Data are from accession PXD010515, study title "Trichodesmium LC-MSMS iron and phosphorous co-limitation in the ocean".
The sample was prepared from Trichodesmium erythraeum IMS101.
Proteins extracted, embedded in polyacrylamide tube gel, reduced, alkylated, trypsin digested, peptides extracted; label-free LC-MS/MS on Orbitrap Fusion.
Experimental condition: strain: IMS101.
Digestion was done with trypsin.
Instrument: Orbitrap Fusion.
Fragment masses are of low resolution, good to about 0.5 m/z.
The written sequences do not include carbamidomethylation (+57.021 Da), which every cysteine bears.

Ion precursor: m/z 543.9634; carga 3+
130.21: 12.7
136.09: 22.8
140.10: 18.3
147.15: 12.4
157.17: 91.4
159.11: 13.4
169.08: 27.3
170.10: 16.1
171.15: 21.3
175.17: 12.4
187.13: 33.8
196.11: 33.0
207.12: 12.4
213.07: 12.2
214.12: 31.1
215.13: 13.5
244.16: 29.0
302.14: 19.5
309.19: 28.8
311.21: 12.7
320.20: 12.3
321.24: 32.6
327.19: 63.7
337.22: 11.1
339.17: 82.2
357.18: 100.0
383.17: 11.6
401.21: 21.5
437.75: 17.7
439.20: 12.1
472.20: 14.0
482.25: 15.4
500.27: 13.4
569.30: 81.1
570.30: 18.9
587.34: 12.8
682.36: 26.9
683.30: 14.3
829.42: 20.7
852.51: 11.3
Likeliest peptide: VSDVVTSLM[Oxidation]IPDLPK
Posterior probability: 99%
Modified residues: oxidation on M9; Elemental formula: C72H124N16O24S; Mass error: -0.7 ppm; Share of listed intensity explained: 51%; From protein: OpcA protein (Tery_0685, Q118F2); Protein positions: 188-202; Taxon: Trichodesmium erythraeum; Order taken from the database: V1-S2, T6-L8, P11-D12
Matched peaks: y(3) = 357.18; y(3)-H2O = 339.17; y(5) = 569.30; b(2) = 187.13; y(2) = 244.16; b(2)-H2O = 169.08; y(6) = 682.36; b(4) = 401.21; y(7) = 829.42; b(3) = 302.14; y(5) M+1 = 570.30; b(5)-H2O = 482.25; y(6) M+1 = 683.30; b(5) = 500.27; a(2) = 159.11; y(1) = 147.15; b(4)-H2O = 383.17